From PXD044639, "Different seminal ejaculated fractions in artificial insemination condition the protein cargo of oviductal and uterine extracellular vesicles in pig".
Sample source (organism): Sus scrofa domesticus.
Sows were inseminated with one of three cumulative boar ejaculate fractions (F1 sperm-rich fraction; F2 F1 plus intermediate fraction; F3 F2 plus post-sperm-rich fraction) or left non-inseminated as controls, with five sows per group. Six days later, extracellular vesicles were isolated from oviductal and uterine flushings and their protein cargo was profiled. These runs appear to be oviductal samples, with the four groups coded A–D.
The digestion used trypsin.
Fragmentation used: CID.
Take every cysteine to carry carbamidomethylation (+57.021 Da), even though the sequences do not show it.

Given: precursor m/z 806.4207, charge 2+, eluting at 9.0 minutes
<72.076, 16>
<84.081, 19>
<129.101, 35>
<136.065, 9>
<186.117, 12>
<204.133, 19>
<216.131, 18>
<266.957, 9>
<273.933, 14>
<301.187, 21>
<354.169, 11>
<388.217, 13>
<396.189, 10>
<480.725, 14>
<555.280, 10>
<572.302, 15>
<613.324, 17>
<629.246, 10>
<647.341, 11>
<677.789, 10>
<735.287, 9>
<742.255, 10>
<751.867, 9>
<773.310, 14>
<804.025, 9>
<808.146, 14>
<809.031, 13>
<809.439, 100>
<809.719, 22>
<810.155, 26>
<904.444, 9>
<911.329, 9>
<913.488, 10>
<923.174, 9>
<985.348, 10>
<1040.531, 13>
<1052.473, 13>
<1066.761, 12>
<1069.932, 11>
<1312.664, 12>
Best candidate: SKNELGAEAVGPASPGK
How sure: 90%
Also possible: none found
Modifications: none
Chemical formula: C68H114N20O25
Calculated mass: 1610.8264 Da
Intensity explained: 29%
Backbone bonds with an ion: 6 of 16
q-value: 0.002
Precursor neutral mass: 1610.827 Da
Order not shown by the fragments: S1-K2, N3-L5, G6-V10, G11-A13, G16-K17
Annotation: 204.133 y2 | 301.187 y3 | 388.217 y4 | 613.324 y7 | 1040.531 y12 | 216.131 b2 | 572.302 b5 | 129.101 y1-H2O | 555.280 b5-NH3 | 84.081 immonium K-NH3